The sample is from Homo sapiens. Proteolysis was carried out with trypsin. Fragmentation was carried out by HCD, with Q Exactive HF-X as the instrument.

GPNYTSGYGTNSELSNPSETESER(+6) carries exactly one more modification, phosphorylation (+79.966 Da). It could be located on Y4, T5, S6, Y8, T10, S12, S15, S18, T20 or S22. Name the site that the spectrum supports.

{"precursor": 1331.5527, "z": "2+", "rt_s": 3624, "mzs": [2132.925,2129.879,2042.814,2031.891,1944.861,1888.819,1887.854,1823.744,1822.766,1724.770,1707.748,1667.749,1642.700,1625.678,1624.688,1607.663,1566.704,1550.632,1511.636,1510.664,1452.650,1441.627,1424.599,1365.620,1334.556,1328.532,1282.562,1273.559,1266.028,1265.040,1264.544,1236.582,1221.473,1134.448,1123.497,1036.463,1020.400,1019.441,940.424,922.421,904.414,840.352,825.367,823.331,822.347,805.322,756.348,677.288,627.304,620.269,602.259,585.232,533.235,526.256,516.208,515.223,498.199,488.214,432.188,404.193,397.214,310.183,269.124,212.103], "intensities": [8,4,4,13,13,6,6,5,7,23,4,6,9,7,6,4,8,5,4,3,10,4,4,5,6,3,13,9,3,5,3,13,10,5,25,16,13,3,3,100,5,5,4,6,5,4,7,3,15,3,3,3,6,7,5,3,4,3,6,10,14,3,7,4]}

S18 carries the modification: GPNYTSGYGTNSELSNPS(ph)ETESER(+6). On the basis of y5 at 627.304 and y6 at 756.348, the site that fits is S18, not T20. With the modification on S18 there is a fit to y8 at 1020.400, y9 at 1134.448 and b16 at 1642.700; with it on S15 there is not. Fits S18, not S22: y3 at 397.214, y5 at 627.304 and y6 at 756.348.

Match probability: 99%
Ion assignments:
922.42  y8-H3PO4
1123.50  y10-H3PO4
1724.77  y16-H3PO4
1036.46  y9-H3PO4
627.30  y5
397.21  y3
1020.40  y8
1236.58  y11-H3PO4
2031.89  y19-H3PO4
1282.56  precursor-H3PO4^2
1944.86  y18-H3PO4
1221.47  y10
404.19  a4
1452.65  y13-H3PO4
1642.70  b16
1566.70  y14-H3PO4
2132.93  y20-H3PO4
756.35  y6
269.12  b3
526.26  y4
1625.68  b16-NH3
533.24  b5
1667.75  y15-H3PO4
823.33  b8-NH3
432.19  b4
1334.56  y11
1624.69  b16-H2O
840.35  b8
1134.45  y9
1365.62  y12-H3PO4
822.35  b8-H2O
516.21  b5-NH3
1550.63  y13
1441.63  b14
825.37  y7-H3PO4
212.10  internal PN
1424.60  b14-NH3
2129.88  y19
2042.81  y18
1511.64  b15-NH3
602.26  b6-H2O
677.29  b7
310.18  y2
515.22  b5-H2O
620.27  b6
1328.53  b13